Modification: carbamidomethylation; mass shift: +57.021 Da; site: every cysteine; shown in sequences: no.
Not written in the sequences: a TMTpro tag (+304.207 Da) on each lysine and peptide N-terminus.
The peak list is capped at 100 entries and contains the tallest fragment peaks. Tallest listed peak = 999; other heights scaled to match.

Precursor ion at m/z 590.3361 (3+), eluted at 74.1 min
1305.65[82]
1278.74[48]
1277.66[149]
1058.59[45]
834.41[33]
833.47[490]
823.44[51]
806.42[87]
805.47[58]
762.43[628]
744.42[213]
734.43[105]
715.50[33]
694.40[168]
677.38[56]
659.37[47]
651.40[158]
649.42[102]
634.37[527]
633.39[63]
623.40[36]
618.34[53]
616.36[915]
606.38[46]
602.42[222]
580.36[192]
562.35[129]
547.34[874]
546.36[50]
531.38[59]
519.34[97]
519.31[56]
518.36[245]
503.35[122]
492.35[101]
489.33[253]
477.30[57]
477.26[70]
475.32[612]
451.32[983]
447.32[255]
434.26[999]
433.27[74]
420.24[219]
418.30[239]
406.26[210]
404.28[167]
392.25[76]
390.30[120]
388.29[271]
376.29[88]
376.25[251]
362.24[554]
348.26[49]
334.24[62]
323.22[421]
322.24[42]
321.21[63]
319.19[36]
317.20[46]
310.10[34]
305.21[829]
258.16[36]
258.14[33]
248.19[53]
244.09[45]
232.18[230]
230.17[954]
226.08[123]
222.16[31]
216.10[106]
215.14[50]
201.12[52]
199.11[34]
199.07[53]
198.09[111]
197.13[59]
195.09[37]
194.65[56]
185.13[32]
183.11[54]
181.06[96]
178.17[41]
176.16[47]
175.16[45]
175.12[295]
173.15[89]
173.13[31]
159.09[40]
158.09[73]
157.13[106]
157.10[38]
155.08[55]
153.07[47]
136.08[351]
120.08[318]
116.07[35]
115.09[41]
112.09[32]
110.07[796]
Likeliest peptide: ELSQALENEK
ID confidence: 99%
PTMs: only the fixed ones | Molecular formula: C64[13C]14H131N15[15N]4O26 | Mass error: +0.1 ppm | Share of listed intensity explained: 42% | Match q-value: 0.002 | Neutral mass: 1767.986 Da | Residues the ladder does not order: none
Assigned peaks: 305.21 [intact tag] | 406.26 [a1] | 434.26 [b1] | 451.32 [y1] | 519.34 [a2] | 547.34 [b2] | 562.35 [y2-H2O] | 580.36 [y2] | 606.38 [a3] | 616.36 [b3-H2O] | 634.37 [b3] | 659.37 [y9-H2O++] | 677.38 [y3-NH3] | 694.40 [y3] | 734.43 [a4] | 744.42 [b4-H2O] | 762.43 [b4] | 805.47 [a5] | 806.42 [y4-NH3] | 823.44 [y4] | 833.47 [b5]

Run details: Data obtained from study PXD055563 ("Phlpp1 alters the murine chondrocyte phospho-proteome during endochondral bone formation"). Sampled organism(s): Mus musculus. Experimental condition: material: chondrocytes; extract: total protein (unenriched); fraction: 09. Protease: trypsin. Tandem mass spectra were obtained on Orbitrap Fusion Lumos.